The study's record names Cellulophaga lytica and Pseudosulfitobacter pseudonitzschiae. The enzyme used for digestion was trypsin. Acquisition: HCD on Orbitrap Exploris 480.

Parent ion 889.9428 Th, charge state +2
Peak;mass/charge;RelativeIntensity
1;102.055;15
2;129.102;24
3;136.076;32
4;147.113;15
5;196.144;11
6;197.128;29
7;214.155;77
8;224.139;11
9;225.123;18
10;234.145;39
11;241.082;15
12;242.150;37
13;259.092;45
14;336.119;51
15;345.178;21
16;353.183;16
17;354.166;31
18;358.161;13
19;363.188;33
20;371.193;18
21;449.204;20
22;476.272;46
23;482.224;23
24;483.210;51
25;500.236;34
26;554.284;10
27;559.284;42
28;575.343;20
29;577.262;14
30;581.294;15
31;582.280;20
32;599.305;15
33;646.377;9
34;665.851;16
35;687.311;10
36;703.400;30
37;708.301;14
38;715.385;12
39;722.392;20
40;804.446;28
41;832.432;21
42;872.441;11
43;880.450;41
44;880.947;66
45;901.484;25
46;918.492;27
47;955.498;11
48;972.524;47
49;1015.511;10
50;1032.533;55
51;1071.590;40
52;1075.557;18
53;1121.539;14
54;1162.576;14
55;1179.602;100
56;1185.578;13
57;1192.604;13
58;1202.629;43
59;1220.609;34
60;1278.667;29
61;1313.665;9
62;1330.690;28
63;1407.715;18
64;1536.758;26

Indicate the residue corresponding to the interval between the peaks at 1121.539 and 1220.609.
The interval measures 99.070 and matches valine (V), residue mass 99.068.

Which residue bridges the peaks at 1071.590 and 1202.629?
With a residue mass of 131.040, methionine (M) matches the gap of 131.039.

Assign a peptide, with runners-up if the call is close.
DGYLQMVASRVPNSNK, probability 90%

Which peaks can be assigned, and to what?
y1-H2O at 129.102, imm Y at 136.076, y1 at 147.113, b3 at 336.119, b4 at 449.204, y5 at 559.284, b5 at 577.262, y12++ at 665.851, b6 at 708.301, y13++ at 722.392, y15++ at 832.432, precursor-H2O++ at 880.947, y8 at 901.484, y9-NH3 at 955.498, y9 at 972.524, y10 at 1071.590, b10 at 1121.539, y11 at 1202.629, b11 at 1220.609, y12-NH3 at 1313.665, y12 at 1330.690

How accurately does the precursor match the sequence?
The expected m/z is 889.9463, making the error -4.0 ppm.

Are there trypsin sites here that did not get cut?
1 (after R10).

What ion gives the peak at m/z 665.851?
The peak at m/z 665.851 is y12++: the last 12 residues (QMVASRVPNSNK), charge 2+.